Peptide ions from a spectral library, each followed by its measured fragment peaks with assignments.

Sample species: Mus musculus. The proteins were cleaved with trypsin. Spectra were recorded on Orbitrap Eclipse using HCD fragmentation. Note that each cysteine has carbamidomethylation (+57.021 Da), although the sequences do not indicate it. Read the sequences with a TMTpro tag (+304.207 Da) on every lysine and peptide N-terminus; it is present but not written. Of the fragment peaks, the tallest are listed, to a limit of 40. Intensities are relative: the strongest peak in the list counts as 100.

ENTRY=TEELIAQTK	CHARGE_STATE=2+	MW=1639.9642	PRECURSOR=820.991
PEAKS
777.432 | 100 b(4)
890.516 | 96 b(5)
751.464 | 79 y(4)
664.348 | 73 b(3)
961.553 | 58 b(6)
1480.833 | 54
1485.851 | 52
552.368 | 49 y(2)
1484.847 | 44
680.427 | 40 y(3)
1089.611 | 40 b(7)
451.320 | 37 y(1)
1483.841 | 35
864.547 | 28 y(5)
1479.831 | 28
230.170 | 27
305.215 | 25 cleaved tag
535.305 | 23 b(2)
749.436 | 20 a(4)
406.263 | 19 b(1)
663.400 | 19 y(3)-NH3
977.632 | 17 y(6)
1106.675 | 14 y(7)
1235.718 | 14 y(8)
636.352 | 13 a(3)
1411.808 | 13
181.599 | 12
978.580 | 12
862.522 | 12 a(5)
233.181 | 12
1190.657 | 12 b(8)
181.606 | 12
1336.764 | 11
1467.832 | 9
811.984 | 9 precursor-H2O++
232.177 | 9
388.288 | 9
1462.813 | 8
565.364 | 7
878.419 | 7
Probability: 99%

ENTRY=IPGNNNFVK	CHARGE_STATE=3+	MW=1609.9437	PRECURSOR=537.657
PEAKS
418.299 | 100 b(1)
451.320 | 54 y(1)
550.389 | 38 y(2)
392.238 | 21
714.354 | 20
390.304 | 17 a(1)
686.417 | 13 b(4)
555.358 | 11
120.081 | 10 imm F
278.183 | 10
943.467 | 9
305.215 | 9 cleaved tag
697.458 | 8 y(3)
110.071 | 8
572.373 | 7 b(3)
480.184 | 7
942.465 | 6
800.460 | 6 b(5)
828.441 | 6
827.438 | 6
914.502 | 5 b(6)
531.289 | 5
497.211 | 5 int. PGNNN
457.755 | 5
681.300 | 5
463.158 | 5
698.328 | 5
400.734 | 5
383.168 | 5 int. PGNN
617.301 | 4
582.232 | 4
269.125 | 4 int. PGN
897.476 | 4 b(6)-NH3
417.296 | 3
487.790 | 3
565.205 | 3
449.242 | 3
357.681 | 3
366.141 | 3
230.171 | 3
Probability: 99%